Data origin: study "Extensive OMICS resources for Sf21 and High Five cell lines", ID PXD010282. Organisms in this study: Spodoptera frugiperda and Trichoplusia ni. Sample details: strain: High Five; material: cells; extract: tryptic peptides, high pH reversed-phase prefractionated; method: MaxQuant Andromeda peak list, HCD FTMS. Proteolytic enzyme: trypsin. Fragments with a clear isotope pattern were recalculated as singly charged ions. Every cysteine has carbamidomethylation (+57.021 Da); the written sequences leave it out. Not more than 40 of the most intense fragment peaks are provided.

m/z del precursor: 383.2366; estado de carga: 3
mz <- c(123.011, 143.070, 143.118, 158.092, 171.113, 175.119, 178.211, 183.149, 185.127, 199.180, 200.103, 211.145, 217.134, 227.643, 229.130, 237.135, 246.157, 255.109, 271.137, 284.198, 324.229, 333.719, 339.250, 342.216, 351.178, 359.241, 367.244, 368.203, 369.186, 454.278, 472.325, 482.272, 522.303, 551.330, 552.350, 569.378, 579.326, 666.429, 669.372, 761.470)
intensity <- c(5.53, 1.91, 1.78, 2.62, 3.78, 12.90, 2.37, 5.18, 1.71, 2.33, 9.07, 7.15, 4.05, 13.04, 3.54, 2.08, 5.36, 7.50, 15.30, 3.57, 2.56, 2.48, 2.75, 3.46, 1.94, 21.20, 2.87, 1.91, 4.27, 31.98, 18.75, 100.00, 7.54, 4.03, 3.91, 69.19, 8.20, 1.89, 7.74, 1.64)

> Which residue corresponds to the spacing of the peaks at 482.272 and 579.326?
Spacing 97.054 -> proline (P), residue mass 97.053.

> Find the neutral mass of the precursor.
Neutral mass = 3 × (m/z − 1.00728) = 1146.688 Da.

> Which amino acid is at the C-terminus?
Residue: arginine (R).

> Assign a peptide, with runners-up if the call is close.
DRPLPPLLAR
Confidence in the match: 0.99
Other candidates: none

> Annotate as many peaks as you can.
158.092  y1-NH3
175.119  y1
183.149  int(PL-CO)
185.127  int(LA)
211.145  int(PL)
229.130  y2-NH3
246.157  y2
255.109  b2-NH3
324.229  int(PLL)
333.719  y6²⁺
342.216  y3-NH3
351.178  b3-H2O
359.241  y3
367.244  int(RPL)
369.186  b3
454.278  a4
472.325  y4
482.272  b4
551.330  a5
552.350  y5-NH3
569.378  y5
579.326  b5
666.429  y6

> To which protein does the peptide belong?
Chromodomain-helicase-DNA-binding protein Mi-2 homolog isoform X1 (LOC118266664, A0A2H1WZF7, Spodoptera frugiperda), residues 1398 to 1407 (not unique: other genes encoding it, 1).

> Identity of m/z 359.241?
That peak, m/z 359.241, is y3: the last 3 residues (LAR), charge 1+.

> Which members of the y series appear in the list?
y1, y2, y3, y4, y5 and y6.